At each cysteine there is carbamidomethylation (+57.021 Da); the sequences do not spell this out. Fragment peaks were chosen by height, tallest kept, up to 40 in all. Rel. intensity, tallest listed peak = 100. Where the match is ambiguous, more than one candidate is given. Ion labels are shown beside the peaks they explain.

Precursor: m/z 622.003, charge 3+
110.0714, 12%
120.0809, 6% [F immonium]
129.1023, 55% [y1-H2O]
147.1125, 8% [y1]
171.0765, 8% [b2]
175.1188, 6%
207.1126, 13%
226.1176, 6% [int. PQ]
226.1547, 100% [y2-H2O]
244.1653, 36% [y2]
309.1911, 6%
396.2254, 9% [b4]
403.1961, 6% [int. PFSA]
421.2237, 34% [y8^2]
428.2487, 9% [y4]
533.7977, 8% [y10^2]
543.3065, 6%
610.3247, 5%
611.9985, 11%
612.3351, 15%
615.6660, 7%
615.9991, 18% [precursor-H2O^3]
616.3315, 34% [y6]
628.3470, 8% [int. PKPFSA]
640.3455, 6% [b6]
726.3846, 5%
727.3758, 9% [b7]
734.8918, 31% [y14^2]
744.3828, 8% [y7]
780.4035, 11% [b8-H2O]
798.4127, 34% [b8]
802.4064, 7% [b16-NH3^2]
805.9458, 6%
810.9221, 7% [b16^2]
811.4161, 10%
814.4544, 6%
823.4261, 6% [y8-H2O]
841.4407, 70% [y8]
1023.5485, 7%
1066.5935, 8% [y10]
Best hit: [Delta:H(2)C(2)]-SGPKPFSAPKPQTSPSPK (prob. 85%)
Calculated mass: 1862.9890 Da; Explained intensity: 82%; Bonds covered: 11 of 17; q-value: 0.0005; From protein: Adenylyl cyclase-associated protein 1 (CAP1, Q01518); Species: Homo sapiens; Order not shown by the fragments: S1-G2, P3-K4, P5-F6, P9-K10, T13-S14, P15-S16

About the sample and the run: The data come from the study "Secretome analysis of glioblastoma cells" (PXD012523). The biological material was derived from Homo sapiens. Experimental condition: strain: LN308 glioblastoma cell line; material: conditioned medium (secretome); medium: serum-free DMEM; extract: ethanol-precipitated proteins, tryptic digest. Peptides were produced with trypsin as the protease. Fragmentation by HCD; spectra measured on Q Exactive.